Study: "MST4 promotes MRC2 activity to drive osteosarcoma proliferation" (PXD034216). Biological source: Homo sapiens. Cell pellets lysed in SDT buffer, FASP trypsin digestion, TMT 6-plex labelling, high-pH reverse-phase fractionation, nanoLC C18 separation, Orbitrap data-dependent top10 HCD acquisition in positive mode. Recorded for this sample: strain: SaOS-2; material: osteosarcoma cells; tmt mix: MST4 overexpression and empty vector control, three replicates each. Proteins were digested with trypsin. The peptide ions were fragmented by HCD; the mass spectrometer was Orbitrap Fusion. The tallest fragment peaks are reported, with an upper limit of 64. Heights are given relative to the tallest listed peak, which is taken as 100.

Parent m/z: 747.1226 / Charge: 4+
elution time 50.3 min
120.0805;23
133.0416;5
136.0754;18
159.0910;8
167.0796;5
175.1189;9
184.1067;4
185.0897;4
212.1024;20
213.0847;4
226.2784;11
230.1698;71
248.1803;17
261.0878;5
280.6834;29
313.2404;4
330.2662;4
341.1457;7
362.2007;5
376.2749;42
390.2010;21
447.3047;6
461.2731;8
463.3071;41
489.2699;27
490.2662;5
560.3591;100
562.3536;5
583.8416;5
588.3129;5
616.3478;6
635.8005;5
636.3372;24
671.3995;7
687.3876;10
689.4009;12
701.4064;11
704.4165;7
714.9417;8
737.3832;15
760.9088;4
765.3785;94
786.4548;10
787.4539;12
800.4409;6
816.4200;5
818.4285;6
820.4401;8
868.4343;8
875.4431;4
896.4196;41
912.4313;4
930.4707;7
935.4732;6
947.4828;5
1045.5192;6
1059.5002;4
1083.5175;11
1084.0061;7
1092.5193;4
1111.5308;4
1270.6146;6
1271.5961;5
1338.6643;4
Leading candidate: [+229.1629]-C[+57.0215]VFEMPNEN[+0.9840]DK[+229.1629]LNDMEPSK[+229.1629]
P(correct): 45%
Other contenders: [+229.1629]-C[+57.0215]VFEMPNENDK[+229.1629]LN[+0.9840]DMEPSK[+229.1629], 30%; [+229.1629]-C[+57.0215]VFEMPN[+0.9840]ENDK[+229.1629]LNDMEPSK[+229.1629], 20%
These differ only in where the modification sits.
Organism: Homo sapiens
Matched peaks for the first candidate: 120.0805 immonium F, 133.0416 immonium C(cam), 167.0796 PS-H2O internal, 184.1067 PN-CO internal, 185.0897 PS internal, 212.1024 PN internal, 230.1698 whole tag, 261.0878 EM internal, 280.6834 y_3 2+, 341.1457 PNE internal, 362.2007 a_1, 376.2749 y_1, 390.2010 b_1, 461.2731 a_2, 463.3071 y_2, 489.2699 b_2, 560.3591 y_3, 636.3372 b_3, 671.3995 y_4-H2O, 689.4009 y_4, 701.4064 N[+0.9840]DK[+229.1629]L internal, 737.3832 a_4, 765.3785 b_4, 820.4401 y_5, 896.4196 b_5, 912.4313 b_11 2+, 935.4732 y_6, 1045.5192 y_14 2+, 1083.5175 b_14 2+